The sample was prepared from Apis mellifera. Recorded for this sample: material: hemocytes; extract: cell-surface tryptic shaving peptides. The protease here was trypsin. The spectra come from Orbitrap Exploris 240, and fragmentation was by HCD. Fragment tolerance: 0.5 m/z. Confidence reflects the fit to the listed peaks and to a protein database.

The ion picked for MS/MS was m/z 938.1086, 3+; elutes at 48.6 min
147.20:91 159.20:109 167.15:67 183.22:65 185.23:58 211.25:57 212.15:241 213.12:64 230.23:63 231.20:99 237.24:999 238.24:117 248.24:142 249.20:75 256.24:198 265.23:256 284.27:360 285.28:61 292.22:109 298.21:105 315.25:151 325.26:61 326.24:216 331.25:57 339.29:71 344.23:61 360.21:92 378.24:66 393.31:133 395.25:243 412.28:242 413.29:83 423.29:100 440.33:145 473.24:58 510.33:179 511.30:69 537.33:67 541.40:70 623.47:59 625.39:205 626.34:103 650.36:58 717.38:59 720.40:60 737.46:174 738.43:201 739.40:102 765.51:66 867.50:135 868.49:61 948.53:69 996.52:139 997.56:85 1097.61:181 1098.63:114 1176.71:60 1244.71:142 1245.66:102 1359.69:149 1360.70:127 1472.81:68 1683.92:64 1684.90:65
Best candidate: TYQPWKPNNPNLDFTEEIDDFTK, probability 99%
Molecular formula: C128H182N30O42
Theoretical neutral mass: 2811.3028 Da
Precursor mass error: +0.4 ppm
Explained intensity: 60%
Cleavages seen: 15 of 22
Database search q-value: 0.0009
Neutral mass: 2811.304 Da
Specificity: one end was not made by the enzyme
Stretches of unproven order: T1-Y2, P4-N9, P10-N11
Assigned peaks:
* 147.20 = y1
* 159.20 = imm W
* 230.23 = y2-H2O
* 231.20 = y2-NH3
* 237.24 = a2
* 248.24 = y2
* 265.23 = b2
* 284.27 = y7-NH3(3+) or y7-H2O(3+)
* 378.24 = y3-NH3
* 393.31 = b3
* 395.25 = y3
* 473.24 = b4-NH3
* 510.33 = y4
* 511.30 = y4 isotope
* 625.39 = y5
* 626.34 = y5 isotope
* 720.40 = y6-H2O
* 738.43 = y6
* 739.40 = y6 isotope
* 867.50 = y7
* 868.49 = y7 isotope
* 996.52 = y8
* 1097.61 = y9
* 1098.63 = y9 isotope
* 1244.71 = y10
* 1245.66 = y10 isotope
* 1359.69 = y11
* 1360.70 = y11 isotope
* 1472.81 = y12
* 1683.92 = y14
* 1684.90 = y14 isotope